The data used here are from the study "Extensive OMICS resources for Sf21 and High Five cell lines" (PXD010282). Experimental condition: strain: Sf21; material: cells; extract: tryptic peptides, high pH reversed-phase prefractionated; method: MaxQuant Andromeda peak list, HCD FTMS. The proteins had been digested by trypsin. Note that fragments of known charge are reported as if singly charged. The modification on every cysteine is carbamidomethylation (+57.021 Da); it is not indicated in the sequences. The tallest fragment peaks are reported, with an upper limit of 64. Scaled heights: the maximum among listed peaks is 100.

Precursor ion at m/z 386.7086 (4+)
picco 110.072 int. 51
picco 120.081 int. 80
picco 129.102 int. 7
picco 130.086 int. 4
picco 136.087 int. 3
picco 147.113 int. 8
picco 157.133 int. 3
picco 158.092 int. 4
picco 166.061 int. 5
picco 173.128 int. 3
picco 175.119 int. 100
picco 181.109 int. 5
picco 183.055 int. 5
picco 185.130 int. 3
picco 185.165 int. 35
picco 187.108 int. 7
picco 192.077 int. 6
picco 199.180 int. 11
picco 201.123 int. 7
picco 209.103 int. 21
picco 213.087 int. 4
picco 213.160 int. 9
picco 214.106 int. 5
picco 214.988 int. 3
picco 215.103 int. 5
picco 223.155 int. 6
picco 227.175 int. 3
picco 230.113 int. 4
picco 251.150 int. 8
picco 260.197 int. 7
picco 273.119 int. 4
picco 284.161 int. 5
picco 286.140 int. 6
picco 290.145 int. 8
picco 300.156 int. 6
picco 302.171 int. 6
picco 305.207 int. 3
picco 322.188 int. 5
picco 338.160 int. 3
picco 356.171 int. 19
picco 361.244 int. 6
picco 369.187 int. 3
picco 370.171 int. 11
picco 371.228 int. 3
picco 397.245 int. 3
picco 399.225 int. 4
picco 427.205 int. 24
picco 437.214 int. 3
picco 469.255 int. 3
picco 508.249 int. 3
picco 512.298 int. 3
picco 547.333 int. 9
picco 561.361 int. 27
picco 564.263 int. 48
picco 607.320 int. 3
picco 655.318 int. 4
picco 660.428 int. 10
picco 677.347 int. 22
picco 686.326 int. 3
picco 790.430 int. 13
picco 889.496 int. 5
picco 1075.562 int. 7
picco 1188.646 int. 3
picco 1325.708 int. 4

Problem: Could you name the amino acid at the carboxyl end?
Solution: R, arginine.

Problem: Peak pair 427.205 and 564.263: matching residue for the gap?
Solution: Difference 137.058, in line with histidine (H) (residue mass 137.059).

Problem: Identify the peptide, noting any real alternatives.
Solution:
* FAHIADVLLHHDR | 0.99

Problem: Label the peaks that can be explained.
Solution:
imm H	110.07
imm F	120.08
int IA-CO	157.13
y1-NH3	158.09
y1	175.12
int AH-CO	181.11
int IA	185.13
int VL-CO	185.17
int DV-CO	187.11
int LL-CO	199.18
int AH	209.10
int VL	213.16
y3++	214.11
int DV	215.10
int HI-CO	223.16
int LL	227.18
int HI	251.15
y2-NH3	273.12
int ADV	286.14
y2	290.15
int IAD	300.16
int AHI	322.19
b3-H2O	338.16
b3	356.17
int IADV	399.23
y3	427.21
int HIAD	437.21
b4	469.26
y4	564.26
b6	655.32
y5	677.35
y6	790.43
y7	889.50
y9	1075.56
y10	1188.65
y11	1325.71

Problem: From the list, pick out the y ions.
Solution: y1, y2, y3, y4, y5, y6, y7, y9, y10 and y11.